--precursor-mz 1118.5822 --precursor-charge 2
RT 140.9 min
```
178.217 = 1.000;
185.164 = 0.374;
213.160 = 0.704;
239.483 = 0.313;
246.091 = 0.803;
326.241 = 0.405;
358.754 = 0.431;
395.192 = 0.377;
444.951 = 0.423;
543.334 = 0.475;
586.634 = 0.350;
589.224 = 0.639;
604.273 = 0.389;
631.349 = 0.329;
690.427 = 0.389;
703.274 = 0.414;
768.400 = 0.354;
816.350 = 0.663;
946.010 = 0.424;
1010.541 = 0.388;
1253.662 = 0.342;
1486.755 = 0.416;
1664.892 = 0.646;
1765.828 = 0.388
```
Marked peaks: 543.334 (y4) | 1253.662 (y10) | 1664.892 (y14) | 246.091 (b2 +NM)
Candidate: NMTPQGLQIMIEHLSPWIK [weak, 60%]

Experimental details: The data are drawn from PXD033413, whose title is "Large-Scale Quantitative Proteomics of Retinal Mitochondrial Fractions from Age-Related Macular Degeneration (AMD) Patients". The sample was obtained from Homo sapiens. Experimental condition: material: retinal pigment epithelium, organelle-enriched fraction; clinical group: early AMD (Minnesota Grading System stage 2). The protease used was trypsin. Instrument = Orbitrap Fusion Lumos.